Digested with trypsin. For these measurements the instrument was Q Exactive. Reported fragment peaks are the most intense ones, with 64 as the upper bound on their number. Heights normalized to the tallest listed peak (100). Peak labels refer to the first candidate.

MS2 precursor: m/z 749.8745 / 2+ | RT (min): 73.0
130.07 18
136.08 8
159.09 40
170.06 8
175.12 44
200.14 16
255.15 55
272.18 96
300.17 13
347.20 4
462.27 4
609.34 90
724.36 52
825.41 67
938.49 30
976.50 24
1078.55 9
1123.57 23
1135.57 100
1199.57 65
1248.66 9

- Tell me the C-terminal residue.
  R = arginine.

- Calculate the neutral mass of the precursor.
  With 1.00728 as the proton mass, (m/z − 1.00728) × 2 = 1497.734 Da.

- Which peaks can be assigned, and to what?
  1135.57 (y11-CH4SO+), 272.18 (a2+), 609.34 (y5+), 825.41 (y7+), 1199.57 (y11+), 724.36 (y6+), 175.12 (y1+), 159.09 (W immonium), 938.49 (y8+), 300.17 (b2+), 1248.66 (y12-CH4SO+), 1078.55 (y10-CH4SO+), 462.27 (y4+)

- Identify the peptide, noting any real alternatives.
  WLGGM[Oxidation]LTN[Deamidated]FSTVR 0.99

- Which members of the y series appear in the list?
  y1, y4, y5, y6, y7, y8 and y11.

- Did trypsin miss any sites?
  None present.

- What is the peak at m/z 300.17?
  Peak at m/z 300.17, assigned b2+: the first 2 residues (WL), charge 1+.